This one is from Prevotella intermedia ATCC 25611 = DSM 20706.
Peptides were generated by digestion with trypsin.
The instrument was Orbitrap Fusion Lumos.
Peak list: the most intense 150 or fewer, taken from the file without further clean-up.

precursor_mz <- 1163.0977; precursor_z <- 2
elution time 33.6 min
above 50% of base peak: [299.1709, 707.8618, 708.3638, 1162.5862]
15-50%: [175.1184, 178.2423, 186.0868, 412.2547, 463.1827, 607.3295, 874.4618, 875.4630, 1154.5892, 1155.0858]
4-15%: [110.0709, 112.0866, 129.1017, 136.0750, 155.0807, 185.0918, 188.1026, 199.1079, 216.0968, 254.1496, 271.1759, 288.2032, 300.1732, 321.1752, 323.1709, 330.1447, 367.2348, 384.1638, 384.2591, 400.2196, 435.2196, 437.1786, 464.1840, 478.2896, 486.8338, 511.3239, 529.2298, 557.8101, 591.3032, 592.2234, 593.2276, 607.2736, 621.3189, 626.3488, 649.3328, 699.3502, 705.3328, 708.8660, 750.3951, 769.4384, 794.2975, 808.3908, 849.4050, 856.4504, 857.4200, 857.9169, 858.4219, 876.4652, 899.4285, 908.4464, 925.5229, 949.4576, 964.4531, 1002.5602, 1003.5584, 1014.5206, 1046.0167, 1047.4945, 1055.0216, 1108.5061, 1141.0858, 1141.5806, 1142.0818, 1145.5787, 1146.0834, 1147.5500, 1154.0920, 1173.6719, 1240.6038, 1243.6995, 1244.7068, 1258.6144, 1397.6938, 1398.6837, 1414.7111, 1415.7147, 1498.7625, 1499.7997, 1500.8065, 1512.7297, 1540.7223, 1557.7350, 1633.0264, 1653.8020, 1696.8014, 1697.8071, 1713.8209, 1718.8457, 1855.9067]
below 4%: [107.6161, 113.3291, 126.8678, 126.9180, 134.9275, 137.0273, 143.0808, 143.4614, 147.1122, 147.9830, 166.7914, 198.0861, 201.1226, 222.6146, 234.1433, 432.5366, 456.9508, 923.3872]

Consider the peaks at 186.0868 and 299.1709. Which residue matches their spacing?
Spacing 113.0841 -> leucine or isoleucine (L/I), residue mass 113.0841.

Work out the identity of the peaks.
- 110.0709: immonium H
- 112.0866: immonium R-NH3
- 175.1184: y1
- 185.0918: int. PS
- 186.0868: b2
- 188.1026: int. TN-CO
- 198.0861: int. TN-H2O
- 199.1079: int. TP
- 201.1226: int. VT
- 216.0968: int. TN
- 271.1759: a3
- 299.1709: b3
- 300.1732: b3 iso1
- 384.2591: a4
- 412.2547: b4
- 437.1786: int. PSDH
- 478.2896: y3
- 511.3239: b5
- 607.3295: y4
- 649.3328: int. PSDHIV
- 699.3502: y11-NH3^2
- 705.3328: y5-NH3
- 707.8618: y11^2
- 708.3638: y11^2 iso1
- 708.8660: y11^2 iso2
- 857.4200: y14^2
- 857.9169: y14^2 iso1
- 858.4219: y14^2 iso2
- 899.4285: y15-NH3^2
- 964.4531: y7
- 1047.4945: y8-H2O
- 1147.5500: y9-NH3
- 1154.0920: prec-H2O^2
- 1154.5892: prec-NH3^2
- 1155.0858: prec-NH3^2 iso1
- 1397.6938: y11-NH3
- 1414.7111: y11
- 1415.7147: y11 iso1
- 1512.7297: y12-NH3
- 1696.8014: y14-NH3
- 1697.8071: y14-NH3 iso1
- 1713.8209: y14
- 1718.8457: b16

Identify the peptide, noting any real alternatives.
ANIIVTPSDHIVTNQDEFRR (0.99)

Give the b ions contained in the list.
b2, b3, b4, b5 and b16.

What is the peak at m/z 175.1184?
m/z 175.1184, ion y1, the last residue (R), charge 1+.

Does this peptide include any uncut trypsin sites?
1 missed, following R19.

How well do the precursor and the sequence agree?
Computed m/z 1163.1009, giving -2.8 ppm error.